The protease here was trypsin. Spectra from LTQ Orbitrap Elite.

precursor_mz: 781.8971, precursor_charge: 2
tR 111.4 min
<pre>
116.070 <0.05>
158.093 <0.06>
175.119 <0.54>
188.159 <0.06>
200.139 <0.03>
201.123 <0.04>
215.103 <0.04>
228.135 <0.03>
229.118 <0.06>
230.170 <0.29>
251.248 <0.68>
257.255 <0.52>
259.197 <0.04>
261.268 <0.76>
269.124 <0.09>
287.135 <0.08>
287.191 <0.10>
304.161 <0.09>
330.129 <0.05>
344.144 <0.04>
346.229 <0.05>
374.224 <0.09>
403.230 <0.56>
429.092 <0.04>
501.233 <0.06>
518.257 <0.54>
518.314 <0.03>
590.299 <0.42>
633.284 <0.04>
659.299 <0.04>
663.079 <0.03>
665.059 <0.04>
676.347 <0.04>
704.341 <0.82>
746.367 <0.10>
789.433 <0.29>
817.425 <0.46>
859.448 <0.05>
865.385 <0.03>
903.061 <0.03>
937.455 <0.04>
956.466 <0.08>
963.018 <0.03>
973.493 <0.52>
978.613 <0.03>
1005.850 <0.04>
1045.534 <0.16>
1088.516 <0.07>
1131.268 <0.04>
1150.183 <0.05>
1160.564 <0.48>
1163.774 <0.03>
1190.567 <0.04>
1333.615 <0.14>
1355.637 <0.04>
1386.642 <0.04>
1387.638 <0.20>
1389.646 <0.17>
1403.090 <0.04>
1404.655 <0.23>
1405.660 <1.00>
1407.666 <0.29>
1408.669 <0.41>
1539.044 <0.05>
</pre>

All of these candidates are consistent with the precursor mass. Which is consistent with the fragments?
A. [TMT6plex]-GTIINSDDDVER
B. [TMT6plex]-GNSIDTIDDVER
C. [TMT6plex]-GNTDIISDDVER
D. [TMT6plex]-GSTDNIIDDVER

[TMT6plex]-GSTDNIIDDVER, candidate D.

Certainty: very strong, 99%
Marked peaks:
y1-NH3 158.093
y1 175.119
int(NI-CO) 200.139
int(ID-CO) 201.123
int(DV) 215.103
int(NI) 228.135
int(ID) 229.118
intact tag 230.170
a1 259.197
y2-NH3 287.135
b1 287.191
y2 304.161
int(DDV) 330.129
int(IDD) 344.144
a2 346.229
b2 374.224
y3 403.230
y4-NH3 501.233
y4 518.257
b4 590.299
y5 633.284
a5 676.347
b5 704.341
y6 746.367
a6 789.433
b6 817.425
y7 859.448
y8-NH3 956.466
y8 973.493
b8 1045.534
y9 1088.516
b9 1160.564